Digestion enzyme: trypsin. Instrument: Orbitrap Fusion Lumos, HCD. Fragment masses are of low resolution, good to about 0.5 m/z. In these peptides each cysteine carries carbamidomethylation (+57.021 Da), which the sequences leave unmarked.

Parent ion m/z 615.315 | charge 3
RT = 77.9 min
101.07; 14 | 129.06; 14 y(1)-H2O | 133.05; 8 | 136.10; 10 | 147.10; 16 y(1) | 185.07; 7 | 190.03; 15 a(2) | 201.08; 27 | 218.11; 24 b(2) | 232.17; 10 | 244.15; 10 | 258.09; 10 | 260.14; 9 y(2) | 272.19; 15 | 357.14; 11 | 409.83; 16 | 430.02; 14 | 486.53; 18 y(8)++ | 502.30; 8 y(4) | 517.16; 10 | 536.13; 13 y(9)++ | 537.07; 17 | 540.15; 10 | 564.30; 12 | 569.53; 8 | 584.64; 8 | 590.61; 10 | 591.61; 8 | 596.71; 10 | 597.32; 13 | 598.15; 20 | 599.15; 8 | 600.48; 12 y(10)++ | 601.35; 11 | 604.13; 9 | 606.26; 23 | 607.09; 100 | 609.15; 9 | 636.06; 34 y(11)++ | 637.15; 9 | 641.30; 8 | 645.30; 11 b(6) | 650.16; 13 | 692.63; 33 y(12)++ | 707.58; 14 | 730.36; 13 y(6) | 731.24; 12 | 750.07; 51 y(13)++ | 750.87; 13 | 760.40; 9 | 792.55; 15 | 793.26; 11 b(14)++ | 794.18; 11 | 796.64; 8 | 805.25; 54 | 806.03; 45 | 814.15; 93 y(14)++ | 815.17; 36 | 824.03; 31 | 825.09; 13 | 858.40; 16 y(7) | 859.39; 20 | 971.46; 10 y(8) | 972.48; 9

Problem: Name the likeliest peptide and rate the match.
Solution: GCQDLAEVLKNNQNLK
Match confidence: 99%
Other possibilities: nothing close

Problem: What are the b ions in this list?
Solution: b2, b6 and b14.